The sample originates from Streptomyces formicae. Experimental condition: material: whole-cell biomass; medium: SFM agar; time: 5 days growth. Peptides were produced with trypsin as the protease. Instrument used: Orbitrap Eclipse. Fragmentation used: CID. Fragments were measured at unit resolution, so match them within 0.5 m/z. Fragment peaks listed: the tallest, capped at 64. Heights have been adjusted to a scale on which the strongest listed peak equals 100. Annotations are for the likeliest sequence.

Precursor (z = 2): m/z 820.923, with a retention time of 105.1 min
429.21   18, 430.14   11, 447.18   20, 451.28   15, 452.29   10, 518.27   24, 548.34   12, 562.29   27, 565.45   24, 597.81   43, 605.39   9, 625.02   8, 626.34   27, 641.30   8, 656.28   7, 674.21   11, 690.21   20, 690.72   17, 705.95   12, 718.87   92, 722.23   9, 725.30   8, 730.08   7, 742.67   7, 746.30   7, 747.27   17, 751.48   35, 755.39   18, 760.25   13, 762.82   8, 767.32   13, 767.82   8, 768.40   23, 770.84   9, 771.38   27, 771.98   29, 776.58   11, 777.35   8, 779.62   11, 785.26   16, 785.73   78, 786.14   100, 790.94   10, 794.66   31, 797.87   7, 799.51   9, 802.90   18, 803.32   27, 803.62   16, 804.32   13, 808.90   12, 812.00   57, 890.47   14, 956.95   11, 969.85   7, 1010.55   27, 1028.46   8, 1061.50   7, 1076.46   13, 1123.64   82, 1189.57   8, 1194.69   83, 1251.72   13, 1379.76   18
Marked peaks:
ion	m/z
y4	447.18
y5 +A	518.27
y7 +DI	746.30
y8 +G	803.32
y9 +S	890.47
y10 +W	1076.46
y11 +L	1189.57
b1 +[TMTpro]-F	452.29
b2 +L	565.45
b3 +W	751.48
b6 +SGD	1010.55
b7 +I	1123.64
b8 +A	1194.69
b9 +G	1251.72
b10 +Q	1379.76
y4-H2O	429.21
precursor-H2O^2	812.00
Top hit: [TMTpro]-FLWSGDIAGQGW
Reliability: 99%
Modifications: a TMTpro tag on the N-terminus
Chemical formula: C72[13C]7H110N16[15N]2O20
Calculated mass: 1639.8319 Da
Observed mass: 1639.831 Da
Residues whose order the peaks leave open: G11-W12